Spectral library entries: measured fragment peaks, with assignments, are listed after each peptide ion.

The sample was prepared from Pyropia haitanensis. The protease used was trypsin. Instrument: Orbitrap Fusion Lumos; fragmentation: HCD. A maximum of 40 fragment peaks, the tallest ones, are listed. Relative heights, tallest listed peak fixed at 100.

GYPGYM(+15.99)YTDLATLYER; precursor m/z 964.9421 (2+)
155.081 | 16 = int. PG
175.120 | 30 = y1
178.233 | 100
318.149 | 24 = b3
326.175 | 20
465.175 | 15
668.403 | 13
752.394 | 16 = y6
823.401 | 15
854.895 | 26 = y14++
857.407 | 17
865.473 | 42 = y7
980.524 | 27 = y8
1081.561 | 56 = y9
1201.525 | 27
1244.624 | 74 = y10
1272.672 | 58
1327.668 | 36 = y11-CH4SO
1336.642 | 36
1337.665 | 19
1497.795 | 16
1547.757 | 18
1611.809 | 16
Estimated probability: 98%